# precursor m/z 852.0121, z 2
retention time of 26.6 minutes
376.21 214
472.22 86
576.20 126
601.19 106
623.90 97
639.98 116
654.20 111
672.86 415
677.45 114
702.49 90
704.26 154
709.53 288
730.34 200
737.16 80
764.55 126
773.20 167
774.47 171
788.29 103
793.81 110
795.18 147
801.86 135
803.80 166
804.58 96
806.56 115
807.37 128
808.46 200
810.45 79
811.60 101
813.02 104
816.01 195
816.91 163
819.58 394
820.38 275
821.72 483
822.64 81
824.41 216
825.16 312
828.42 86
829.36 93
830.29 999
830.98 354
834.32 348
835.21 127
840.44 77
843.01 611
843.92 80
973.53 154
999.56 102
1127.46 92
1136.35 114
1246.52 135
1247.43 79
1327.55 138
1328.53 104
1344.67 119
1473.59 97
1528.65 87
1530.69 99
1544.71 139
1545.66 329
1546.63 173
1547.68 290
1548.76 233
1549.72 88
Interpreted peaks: y1 +K(tmt) 376.21, y3 +TV 576.20, y4 +Q 704.26, y6 +LR 973.53, y9 +LEE 1344.67, y9++ 672.86, b2 +(tmt)-EL 472.22, b3 +E 601.19, b4 +E 730.34, b6 +LR 999.56, b7 +Q 1127.46, b9 +TV 1327.55, parent-H2O++ 843.01, b9 iso1 1328.53
Call: (tmt)-ELEELRQTVK(tmt)
Reliability: 0.99
Calculated mass: 1702.0031 Da
Cleavages seen: 7 of 9
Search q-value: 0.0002
Order taken from the database: L5-R6, T8-V9

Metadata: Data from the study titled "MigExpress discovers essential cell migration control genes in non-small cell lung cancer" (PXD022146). Species: Homo sapiens. The sample: material: cultured cells (cell lysate); medium: RPMI with 10% FBS. The protease here was trypsin. Instrument and fragmentation method: Orbitrap Fusion Lumos, CID. The fragment scans are low resolution (about ±0.5 m/z).